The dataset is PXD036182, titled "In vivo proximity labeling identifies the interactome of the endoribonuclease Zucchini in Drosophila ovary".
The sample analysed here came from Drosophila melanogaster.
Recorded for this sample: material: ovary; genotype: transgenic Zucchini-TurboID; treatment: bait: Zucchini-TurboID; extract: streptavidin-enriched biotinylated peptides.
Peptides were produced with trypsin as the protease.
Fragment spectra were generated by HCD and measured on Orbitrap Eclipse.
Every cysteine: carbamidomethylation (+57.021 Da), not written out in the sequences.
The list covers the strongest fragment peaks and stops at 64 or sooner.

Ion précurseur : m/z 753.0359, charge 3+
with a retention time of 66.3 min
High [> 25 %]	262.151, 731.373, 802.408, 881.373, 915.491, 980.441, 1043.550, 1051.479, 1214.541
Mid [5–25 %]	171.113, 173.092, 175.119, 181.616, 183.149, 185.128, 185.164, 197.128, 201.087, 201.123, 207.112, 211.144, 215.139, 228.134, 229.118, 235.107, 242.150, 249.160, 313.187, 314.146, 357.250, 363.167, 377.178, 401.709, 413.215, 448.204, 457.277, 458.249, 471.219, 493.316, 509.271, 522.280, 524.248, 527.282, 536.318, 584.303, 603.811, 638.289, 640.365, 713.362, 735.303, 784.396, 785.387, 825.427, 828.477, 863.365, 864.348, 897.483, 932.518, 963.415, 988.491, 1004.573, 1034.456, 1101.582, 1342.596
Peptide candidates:
#1 SPSQALFALQYAVENNFDSR: high, 95%
Modifications: none
Mass error: +2.1 ppm
Matched intensity: 73%
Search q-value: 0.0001
Protein match: Small ribosomal subunit protein mS39 (Ptcd3, A1Z9A8)
Protein positions: 602-621
Species: Drosophila melanogaster
Measured neutral mass: 2256.086 Da
Peak annotations:
mz,ion
171.11,int AV
175.12,y1
185.13,int AL
201.12,int VE-CO
207.11,int YA-CO
229.12,int VE
235.11,int YA
242.15,int LQ
262.15,y2
313.19,int QAL
363.17,int QYA
377.18,y3
471.22,b5
524.25,y4
584.30,b6
638.29,y5
713.36,b7-H2O
731.37,b7
735.30,y6-NH3
784.40,b8-H2O
785.39,b8-NH3
802.41,b8
863.37,y7-H2O
864.35,y7-NH3
881.37,y7
897.48,b9-H2O
915.49,b9
963.42,y8-NH3
980.44,y8
1034.46,y9-NH3
1043.55,b10
1051.48,y9
1214.54,y10
1342.60,y11
Looks chimeric with: NAQVLTDGTFVQGRPPLLLYGTMVYVR (4+), giving b3 314.15, b4 413.22, y4 536.32, y7 825.43, y8 988.49, y9 1101.58